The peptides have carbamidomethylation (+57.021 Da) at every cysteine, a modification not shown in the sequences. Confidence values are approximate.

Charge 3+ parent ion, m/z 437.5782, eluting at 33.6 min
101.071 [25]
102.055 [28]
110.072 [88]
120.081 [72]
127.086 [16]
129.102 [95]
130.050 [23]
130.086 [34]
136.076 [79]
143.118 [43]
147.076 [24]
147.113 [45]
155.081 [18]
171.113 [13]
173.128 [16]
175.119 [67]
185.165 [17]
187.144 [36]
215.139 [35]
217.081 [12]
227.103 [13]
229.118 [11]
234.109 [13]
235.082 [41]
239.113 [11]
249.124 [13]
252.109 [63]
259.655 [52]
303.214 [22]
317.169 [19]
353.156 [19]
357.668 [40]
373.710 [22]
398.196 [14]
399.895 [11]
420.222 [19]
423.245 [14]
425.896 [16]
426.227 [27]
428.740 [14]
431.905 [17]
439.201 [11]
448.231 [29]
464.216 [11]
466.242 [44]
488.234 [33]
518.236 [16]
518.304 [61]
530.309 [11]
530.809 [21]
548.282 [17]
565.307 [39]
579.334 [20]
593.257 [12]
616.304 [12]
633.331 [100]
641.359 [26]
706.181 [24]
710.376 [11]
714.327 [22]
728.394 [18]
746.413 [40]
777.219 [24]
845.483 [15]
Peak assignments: 633.331 [y5]; 110.072 [imm. H]; 175.119 [y1]; 252.109 [b2]; 518.304 [y4]; 259.655 [y4++]; 466.242 [b4]; 235.082 [b2-NH3]; 746.413 [y6]; 565.307 [b5]; 187.144 [int(TL-CO)]; 215.139 [int(TL)]; 448.231 [b4-H2O]; 101.071 [imm. Q]; 373.710 [y6++]; 303.214 [y2]; 317.169 [y5++]; 353.156 [b3]; 431.905 [p-NH3+++]; 548.282 [b5-NH3]; 845.483 [y7]; 423.245 [y7++]; 616.304 [y5-NH3]; 530.309 [y9++]; 239.113 [int(HT)]; 229.118 [int(LD)]
ID: NHTLVLDSQKR
Confidence: 99%
Mods: none; Molecular formula: C55H95N19O18; Monoisotopic mass: 1309.7102 Da; Error: +1.9 ppm; Bonds covered: 8 of 10; Protein's organism: Homo sapiens; Observed mass: 1309.713 Da; Stretches of unproven order: N1-H2, S8-Q9

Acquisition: Sampled organism(s): Homo sapiens. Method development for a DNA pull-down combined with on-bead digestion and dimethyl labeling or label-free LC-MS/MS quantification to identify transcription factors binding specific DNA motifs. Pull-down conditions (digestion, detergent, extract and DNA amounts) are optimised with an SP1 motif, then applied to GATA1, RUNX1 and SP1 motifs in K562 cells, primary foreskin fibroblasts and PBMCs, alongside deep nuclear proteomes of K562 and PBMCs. Recorded for this sample: material: peripheral blood mononuclear cell nuclear extract; treatment: none (nuclear proteome); extract: nuclear extract, FASP digest; method: label-free, UPS2 spike-in. Method used for fragmentation: HCD.